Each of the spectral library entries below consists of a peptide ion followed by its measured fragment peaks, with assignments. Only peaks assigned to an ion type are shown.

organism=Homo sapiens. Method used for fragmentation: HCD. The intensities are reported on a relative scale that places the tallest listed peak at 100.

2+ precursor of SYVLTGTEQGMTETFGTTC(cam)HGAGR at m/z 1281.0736
• 223.11 → 33 "a2";
• 232.14 → 13 "y2";
• 251.10 → 64 "b2";
• 350.17 → 100 "b3";
• 360.20 → 56 "y4";
• 497.26 → 29 "y5";
• 657.29 → 29 "y6";
• 704.36 → 12 "b7-H2O";
• 758.34 → 33 "y7";
• 859.38 → 11 "y8";
• 916.40 → 52 "y9";
• 1049.95 → 27 "y20++";
• 1063.47 → 38 "y10";
• 1106.48 → 11 "y21++";
• 1156.03 → 10 "y22++";
• 1164.52 → 57 "y11";
• 1272.06 → 38 "prec-H2O++";
• 1293.56 → 38 "y12";
• 1394.60 → 60 "y13";
• 1525.65 → 26 "y14";
• 1582.66 → 86 "y15";
• 1692.72 → 12 "y16-H2O";
• 1693.70 → 14 "y16-NH3";
• 1710.74 → 36 "y16";
• 1839.76 → 12 "y17"
Certainty: very strong, 99%

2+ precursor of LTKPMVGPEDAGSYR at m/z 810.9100
• 187.15 → 3 "a2";
• 201.11 → 7 "int. PM-CO";
• 229.10 → 22 "int. PM";
• 230.15 → 17 "int. TK";
• 325.23 → 5 "b3-H2O";
• 328.17 → 5 "int. PMV";
• 456.27 → 7 "int. KPMV";
• 482.24 → 4 "y4";
• 553.28 → 61 "y5";
• 639.79 → 4 "y12++";
• 668.30 → 11 "y6";
• 703.85 → 12 "y13++";
• 894.40 → 34 "y8";
• 951.42 → 73 "y9";
• 1050.49 → 33 "y10";
• 1051.51 → 5 "b10-NH3";
• 1181.54 → 11 "y11";
• 1278.59 → 100 "y12"
Certainty: very strong, 99%

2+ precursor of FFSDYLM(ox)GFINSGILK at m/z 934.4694
• 120.08 → 100 "Imm-F";
• 129.10 → 21 "y1-H2O";
• 130.09 → 9 "y1-NH3";
• 136.08 → 31 "Imm-Y";
• 147.11 → 10 "y1";
• 171.11 → 8 "int. GI";
• 260.20 → 12 "y2";
• 267.15 → 59 "a2";
• 295.14 → 13 "b2";
• 350.13 → 7 "int. FSD";
• 366.13 → 21 "int. SDY";
• 497.20 → 6 "b4";
• 517.33 → 7 "y5";
• 631.37 → 26 "y6";
• 744.46 → 20 "y7";
• 948.54 → 41 "y9";
• 1031.58 → 22 "y10-CH4SO";
• 1095.59 → 26 "y10";
• 1144.67 → 9 "y11-CH4SO"
Certainty: very strong, 99%

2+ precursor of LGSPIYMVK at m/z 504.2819
• 129.10 → 66 "y1-H2O";
• 130.09 → 54 "y1-NH3";
• 136.08 → 15 "Imm-Y";
• 143.12 → 38 "a2";
• 145.06 → 27 "int. GS";
• 147.11 → 56 "y1";
• 157.10 → 12 "int. SP-CO";
• 167.08 → 13 "int. SP-H2O";
• 171.11 → 100 "b2";
• 183.15 → 94 "int. PI-CO";
• 185.09 → 7 "int. SP";
• 211.14 → 55 "int. PI";
• 228.17 → 6 "y2-H2O";
• 246.18 → 39 "y2";
• 258.14 → 15 "b3";
• 267.11 → 8 "int. YM-CO";
• 277.15 → 7 "int. IY";
• 295.11 → 35 "int. YM";
• 374.20 → 45 "int. PIY";
• 375.71 → 10 "y6++";
• 377.22 → 29 "y3";
• 540.28 → 87 "y4";
• 653.37 → 44 "y5";
• 750.42 → 60 "y6";
• 894.47 → 32 "y8"
Certainty: very strong, 99%

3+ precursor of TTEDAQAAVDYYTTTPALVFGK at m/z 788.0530
• 169.10 → 8 "int. PA";
• 185.09 → 25 "b2-H2O";
• 200.10 → 22 "int. AQ";
• 203.10 → 15 "b2";
• 204.13 → 7 "y2";
• 237.12 → 7 "int. YT-CO";
• 265.12 → 23 "int. YT";
• 271.14 → 7 "int. AQA";
• 282.18 → 18 "y5++";
• 314.13 → 15 "b3-H2O";
• 351.20 → 39 "y3";
• 360.23 → 7 "int. LVF";
• 450.27 → 14 "y4";
• 518.21 → 14 "b5";
• 563.35 → 8 "y5";
• 628.25 → 6 "b6-H2O";
• 646.27 → 14 "b6";
• 699.29 → 15 "b7-H2O";
• 717.30 → 19 "b7";
• 731.44 → 100 "y7";
• 770.33 → 15 "b8-H2O";
• 832.49 → 39 "y8";
• 887.41 → 18 "b9";
• 933.54 → 41 "y9";
• 1002.44 → 23 "b10";
• 1034.58 → 53 "y10";
• 1165.50 → 7 "b11";
• 1197.65 → 15 "y11";
• 1343.69 → 16 "y12-NH3"
Certainty: very strong, 99%